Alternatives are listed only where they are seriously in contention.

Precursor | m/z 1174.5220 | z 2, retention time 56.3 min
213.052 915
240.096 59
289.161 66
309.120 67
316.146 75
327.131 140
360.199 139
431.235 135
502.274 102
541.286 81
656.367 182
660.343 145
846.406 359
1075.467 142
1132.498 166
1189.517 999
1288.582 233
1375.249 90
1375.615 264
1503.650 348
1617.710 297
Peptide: EQSLDGTNAGSVGGGGDGESAAAANR 99%
Modified residues: none; Chemical formula: C90H146N32O42; Monoisotopic mass: 2347.0272 Da; Bonds covered: 13 of 25; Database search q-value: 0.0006; From protein: Signal peptide peptidase (CHLRE_14g617300v5, A0A2K3CXQ3); Protein positions: 430-455
Fragment matches:
213.052 915 ?
240.096 59 b2-H2O
289.161 66 y2
309.120 67 ?
316.146 75 ?
327.131 140 b3-H2O
360.199 139 y3
431.235 135 y4
502.274 102 y5
541.286 81 ?
656.367 182 ?
660.343 145 y7
846.406 359 y9
1075.467 142 y12
1132.498 166 y13
1189.517 999 y14
1288.582 233 y15
1375.249 90 ?
1375.615 264 y16
1503.650 348 y18
1617.710 297 y19

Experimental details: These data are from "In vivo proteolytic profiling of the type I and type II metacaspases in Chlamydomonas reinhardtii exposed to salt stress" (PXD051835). Organism(s): Chlamydomonas reinhardtii. Cell lysis, protein N-termini and lysines butyrylated with light (wild type) or heavy 13C4 (mutant) NHS-butyrate, 1:1 mixing, ArgC-like trypsin digestion, SCX N-terminal peptide enrichment, methionine oxidation; nanoLC C18, Q Exactive HF DDA top-8. The protease here was trypsin. For these measurements the instrument was Q Exactive HF.